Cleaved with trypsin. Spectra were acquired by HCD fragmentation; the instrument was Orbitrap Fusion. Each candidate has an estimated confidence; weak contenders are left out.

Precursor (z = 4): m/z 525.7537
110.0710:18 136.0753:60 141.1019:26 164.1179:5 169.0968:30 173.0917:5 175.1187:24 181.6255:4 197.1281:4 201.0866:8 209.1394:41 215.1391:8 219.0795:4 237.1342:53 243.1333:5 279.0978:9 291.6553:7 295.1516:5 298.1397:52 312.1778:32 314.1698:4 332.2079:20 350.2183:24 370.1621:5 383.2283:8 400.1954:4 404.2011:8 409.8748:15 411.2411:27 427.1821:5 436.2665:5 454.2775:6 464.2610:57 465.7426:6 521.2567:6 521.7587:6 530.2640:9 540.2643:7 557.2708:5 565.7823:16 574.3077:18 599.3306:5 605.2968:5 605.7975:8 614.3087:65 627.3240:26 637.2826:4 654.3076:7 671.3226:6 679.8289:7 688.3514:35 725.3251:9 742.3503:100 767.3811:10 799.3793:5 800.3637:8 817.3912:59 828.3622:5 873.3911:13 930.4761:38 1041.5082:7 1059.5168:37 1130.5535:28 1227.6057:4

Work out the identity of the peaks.
y(1)+	175.1187
y(2)+	312.1778
y(3)+	411.2411
y(4)+	574.3077
y(5)+	688.3514
y(6)+	817.3912
y(7)+	930.4761
y(7)++	465.7426
y(8)+	1059.5168
y(8)++	530.2640
y(9)+	1130.5535
y(9)++	565.7823
y(10)+	1227.6057
y(10)++	614.3087
y(10)+++	409.8748
y(11)++	679.8289
b(2)+	237.1342
b(3)+	350.2183
b(4)+	464.2610
b(5)+	627.3240
b(6)+	742.3503
b(7)+	873.3911
y(2)-NH3+	295.1516
y(5)-NH3+	671.3226
y(6)-H2O+	799.3793
y(6)-NH3+	800.3637
y(6)-H2O++	400.1954
y(8)-H2O+	1041.5082
y(9)-NH3++	557.2708
y(10)-NH3++	605.7975
b(3)-H2O+	332.2079
b(6)-NH3+	725.3251
a(2)+	209.1394
a(4)+	436.2665
a(5)+	599.3306
parent-H2O++++	521.2567
int(PA-CO)	141.1019
int(PA)	169.0968
int(AE-CO)	173.0917
int(AE)	201.0866
int(EI-CO)	215.1391
int(EI)	243.1333
int(YD)	279.0978
int(PAE)	298.1397
int(AEI)	314.1698
int(PAEIE)	540.2643
int(PAEIEN)	654.3076
immonium H	110.0710
immonium Y	136.0753

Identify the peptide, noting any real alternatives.
HVINYDMPAEIENYVHR
Estimated probability: 0.99

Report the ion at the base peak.
Ion: b(6)+. m/z: 742.3503. Corresponds to the first 6 residues (HVINYD), charge 1+.

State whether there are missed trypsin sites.
None were missed.

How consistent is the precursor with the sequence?
Referenced to the computed m/z of 525.7546, the error is -1.8 ppm.

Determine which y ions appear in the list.
y1, y2, y3, y4, y5, y6, y7, y8, y9, y10 and y11.